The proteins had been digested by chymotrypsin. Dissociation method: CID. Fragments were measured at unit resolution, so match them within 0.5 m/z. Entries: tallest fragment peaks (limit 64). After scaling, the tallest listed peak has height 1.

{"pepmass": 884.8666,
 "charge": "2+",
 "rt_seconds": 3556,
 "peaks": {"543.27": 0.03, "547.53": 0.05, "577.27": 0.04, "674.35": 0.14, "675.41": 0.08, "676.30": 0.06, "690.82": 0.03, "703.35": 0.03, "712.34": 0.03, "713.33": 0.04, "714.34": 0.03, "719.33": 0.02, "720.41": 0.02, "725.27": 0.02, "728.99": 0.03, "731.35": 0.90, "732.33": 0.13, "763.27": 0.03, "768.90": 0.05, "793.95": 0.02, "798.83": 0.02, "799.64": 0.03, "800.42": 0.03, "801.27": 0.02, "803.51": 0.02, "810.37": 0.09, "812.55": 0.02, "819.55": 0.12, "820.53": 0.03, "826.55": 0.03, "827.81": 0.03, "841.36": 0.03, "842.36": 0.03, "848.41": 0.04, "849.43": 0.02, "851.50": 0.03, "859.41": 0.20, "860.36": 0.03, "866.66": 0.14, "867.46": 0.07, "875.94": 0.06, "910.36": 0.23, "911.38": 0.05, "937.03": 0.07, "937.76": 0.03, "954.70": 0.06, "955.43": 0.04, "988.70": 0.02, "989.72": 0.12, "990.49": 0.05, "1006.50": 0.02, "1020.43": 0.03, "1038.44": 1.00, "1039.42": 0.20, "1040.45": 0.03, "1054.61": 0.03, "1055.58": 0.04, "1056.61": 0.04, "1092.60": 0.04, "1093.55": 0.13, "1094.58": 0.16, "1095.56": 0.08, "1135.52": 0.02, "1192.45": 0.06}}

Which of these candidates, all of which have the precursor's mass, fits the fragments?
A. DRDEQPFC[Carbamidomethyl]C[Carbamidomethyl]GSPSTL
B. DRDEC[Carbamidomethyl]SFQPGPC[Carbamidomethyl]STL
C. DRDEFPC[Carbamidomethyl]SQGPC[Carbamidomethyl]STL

B, peptide DRDEC[Carbamidomethyl]SFQPGPC[Carbamidomethyl]STL.

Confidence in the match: very high, 99%
Peaks accounted for: y5 577.27, b5 676.30, y7-H2O 713.33, y7 731.35, y7 13C 732.33, b6 763.27, b14-H2O^2 810.37, b14^2 819.55, y8-H2O 841.36, y8 859.41, y8 13C 860.36, b7 910.36, b7 13C 911.38, y9 1006.50, b8-H2O 1020.43, b8 1038.44, b8 13C 1039.42, y10 1093.55, b9 1135.52, b10 1192.45